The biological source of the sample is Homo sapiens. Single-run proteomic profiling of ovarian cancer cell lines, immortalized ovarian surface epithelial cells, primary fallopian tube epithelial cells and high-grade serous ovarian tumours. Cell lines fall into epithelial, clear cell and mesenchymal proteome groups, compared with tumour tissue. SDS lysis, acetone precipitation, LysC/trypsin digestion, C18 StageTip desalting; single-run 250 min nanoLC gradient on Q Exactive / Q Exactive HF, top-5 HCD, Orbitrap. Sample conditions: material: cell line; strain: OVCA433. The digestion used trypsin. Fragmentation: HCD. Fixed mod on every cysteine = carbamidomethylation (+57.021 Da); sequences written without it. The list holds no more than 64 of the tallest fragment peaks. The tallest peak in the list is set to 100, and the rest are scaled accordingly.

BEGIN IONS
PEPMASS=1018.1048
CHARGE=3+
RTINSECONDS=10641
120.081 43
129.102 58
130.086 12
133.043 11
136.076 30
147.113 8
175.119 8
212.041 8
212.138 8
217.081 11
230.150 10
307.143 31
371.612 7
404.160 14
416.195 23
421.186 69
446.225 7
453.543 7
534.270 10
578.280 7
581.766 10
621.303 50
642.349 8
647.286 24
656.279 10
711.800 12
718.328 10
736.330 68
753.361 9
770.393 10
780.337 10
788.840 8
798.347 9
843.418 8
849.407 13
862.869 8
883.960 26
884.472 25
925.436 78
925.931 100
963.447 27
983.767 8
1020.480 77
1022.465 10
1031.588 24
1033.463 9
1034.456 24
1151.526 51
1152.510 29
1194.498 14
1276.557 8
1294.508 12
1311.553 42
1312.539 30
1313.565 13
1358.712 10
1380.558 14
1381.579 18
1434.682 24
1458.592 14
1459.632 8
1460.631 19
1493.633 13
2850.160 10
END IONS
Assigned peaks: 147.11 = y1 +K, 307.14 = y2 +C, 421.19 = y3 +N, 534.27 = y4 +I, 621.30 = y5 +S, 736.33 = y6 +D, 849.41 = y7 +I, 963.45 = y8 +N, 1020.48 = y9 +G, 1151.53 = y10 +M, 1311.55 = y11 +C, 656.28 = y11²⁺, 780.34 = y13²⁺ +TF, 217.08 = b2 +TD, 446.23 = b4 +TK, 642.35 = b6 +PV, 581.77 = b10²⁺, 647.29 = b11²⁺ +M, 711.80 = b12²⁺ +E, 1493.63 = b13 +A, 129.10 = y1-H2O, 130.09 = y1-NH3, 404.16 = y3-NH3, 718.33 = y6-H2O, 788.84 = b14-H2O²⁺, 862.87 = b15-NH3²⁺, 212.14 = internal-TK-H2O, 230.15 = internal-TK, 416.20 = internal-MGNI, 120.08 = imm(F), 133.04 = imm(C(cam))
Ranking:
  TDTKPVQMM[Oxidation]NMEATFCMGNIDSINCK 50%
  TDTKPVQM[Oxidation]MNMEATFCMGNIDSINCK 45%
The site of the modification is ambiguous.
Measured neutral mass: 3051.293 Da